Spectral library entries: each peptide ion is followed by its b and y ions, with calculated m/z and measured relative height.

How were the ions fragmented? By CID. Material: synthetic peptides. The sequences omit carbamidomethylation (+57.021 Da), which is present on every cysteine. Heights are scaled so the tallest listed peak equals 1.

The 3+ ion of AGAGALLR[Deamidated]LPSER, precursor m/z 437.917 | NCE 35
129.066 <0.010> "b2"
175.119 <0.020> "y1"
200.103 <0.020> "b3"
244.627 <0.500> "y4^2"
257.124 <0.020> "b4"
301.169 <0.150> "y5^2"
304.162 <0.020> "y2"
328.162 <0.140> "b5"
356.211 <0.130> "b8^2"
379.711 <0.150> "y6^2"
391.194 <0.060> "y3"
412.753 <0.610> "b9^2"
441.246 <0.010> "b6"
461.279 <0.010> "b10^2"
488.246 <1.000> "y4"
492.795 <0.100> "y8^2"
528.314 <0.140> "y9^2"
554.330 <0.160> "b7"
556.825 <0.070> "y10^2"
592.343 <0.150> "y11^2"
601.330 <0.280> "y5"
620.854 <0.020> "y12^2"
711.415 <0.400> "b8"
758.416 <0.010> "y6"
824.499 <0.110> "b9"

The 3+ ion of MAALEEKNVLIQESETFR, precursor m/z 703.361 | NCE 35
203.085 <0.010> "b2"
274.122 <0.080> "b3"
322.187 <0.150> "y2"
384.680 <0.050> "y6^2"
387.206 <0.070> "b4"
423.235 <0.220> "y3"
444.218 <0.020> "b8^2"
448.709 <0.190> "y7^2"
493.752 <0.210> "b9^2"
505.251 <0.350> "y8^2"
516.249 <0.120> "b5"
550.294 <0.550> "b10^2"
552.278 <0.360> "y4"
561.793 <0.070> "y9^2"
606.836 <0.600> "b11^2"
611.327 <0.090> "y10^2"
639.310 <0.800> "y5"
645.291 <0.150> "b6"
668.349 <0.060> "y11^2"
670.866 <0.680> "b12^2"
732.396 <0.050> "y12^2"
735.387 <0.730> "b13^2"
768.352 <0.730> "y6"
773.386 <0.050> "b7"
778.903 <0.280> "b14^2"
796.918 <0.130> "y13^2"
843.424 <0.110> "b15^2"
861.439 <0.320> "y14^2"
887.429 <0.100> "b8"
893.948 <0.250> "b16^2"
896.411 <1.000> "y7"
917.981 <0.190> "y15^2"
953.499 <0.300> "y16^2"
967.482 <0.090> "b17^2"
986.498 <0.330> "b9"
989.018 <0.090> "y17^2"
1009.495 <0.430> "y8"
1099.582 <0.580> "b10"
1122.579 <0.070> "y9"
1212.666 <0.390> "b11"
1340.724 <0.020> "b12"

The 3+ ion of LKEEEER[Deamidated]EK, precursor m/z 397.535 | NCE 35
147.113 <0.030> "y1"
186.118 <0.030> "b3^2"
217.124 <0.010> "y3^2"
242.186 <0.040> "b2"
276.155 <0.080> "y2"
281.645 <1.000> "y4^2"
315.161 <0.080> "b5^2"
346.167 <0.020> "y5^2"
371.229 <0.130> "b3"
379.682 <0.320> "b6^2"
433.241 <0.110> "y3"
458.225 <0.070> "b7^2"
475.209 <0.040> "y7^2"
500.271 <0.040> "b4"
522.746 <0.030> "b8^2"
539.257 <0.260> "y8^2"
562.283 <0.070> "y4"
629.314 <0.030> "b5"